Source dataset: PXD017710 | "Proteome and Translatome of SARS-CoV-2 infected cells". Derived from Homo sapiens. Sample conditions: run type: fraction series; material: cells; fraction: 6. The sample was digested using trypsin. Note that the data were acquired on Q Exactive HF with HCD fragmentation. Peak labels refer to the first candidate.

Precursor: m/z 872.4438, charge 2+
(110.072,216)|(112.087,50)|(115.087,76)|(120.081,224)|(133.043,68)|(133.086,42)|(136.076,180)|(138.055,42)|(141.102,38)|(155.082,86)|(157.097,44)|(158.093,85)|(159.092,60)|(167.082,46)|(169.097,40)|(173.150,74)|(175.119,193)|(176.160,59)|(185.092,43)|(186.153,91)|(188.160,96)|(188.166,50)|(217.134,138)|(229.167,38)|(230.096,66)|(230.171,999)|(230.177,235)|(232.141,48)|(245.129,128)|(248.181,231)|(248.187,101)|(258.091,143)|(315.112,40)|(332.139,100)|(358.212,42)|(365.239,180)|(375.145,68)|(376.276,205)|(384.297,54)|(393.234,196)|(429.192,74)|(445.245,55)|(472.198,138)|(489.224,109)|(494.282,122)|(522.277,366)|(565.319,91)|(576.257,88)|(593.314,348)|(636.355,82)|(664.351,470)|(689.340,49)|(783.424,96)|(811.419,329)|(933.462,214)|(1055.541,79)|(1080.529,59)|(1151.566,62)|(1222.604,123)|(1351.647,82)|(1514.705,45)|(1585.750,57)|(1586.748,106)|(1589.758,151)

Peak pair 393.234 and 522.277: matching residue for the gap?
The match is glutamate (E): gap 129.043, residue mass 129.043.

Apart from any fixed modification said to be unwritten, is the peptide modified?
Yes, namely a TMT 6/10/11-plex tag on the N-terminus and carbamidomethylation on C11.

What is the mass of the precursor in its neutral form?
1742.873 Da, the result of (m/z minus 1.00728) times 2.

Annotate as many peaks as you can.
175.119: y1
232.141: y2
489.224: y4
576.257: y5
689.340: y6
933.462: y8
1080.529: y9
1151.566: y10
1222.604: y11
1351.647: y12
393.234: b1
522.277: b2
593.314: b3
664.351: b4
811.419: b5
1055.541: b7
158.093: y1-NH3
375.145: y3-NH3
472.198: y4-NH3
365.239: a1
494.282: a2
565.319: a3
636.355: a4
783.424: a5
157.097: SP-CO internal
167.082: SP-H2O internal
185.092: SP internal
217.134: FP-CO internal
230.096: PC[Carbamidomethyl]-CO internal
245.129: FP internal
258.091: PC[Carbamidomethyl] internal
315.112: PC[Carbamidomethyl]G internal
358.212: PFL internal
445.245: PFLS internal
112.087: immonium R-NH3
120.081: immonium F
133.043: immonium C(cam)
136.076: immonium Y
230.171: cleaved tag

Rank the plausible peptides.
[TMT6plex]-YEAAFPFLSPC[Carbamidomethyl]GR, firm, 99%

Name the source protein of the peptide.
UPF0598 protein C8orf82 (C8orf82, Q6P1X6), residues 88 to 100.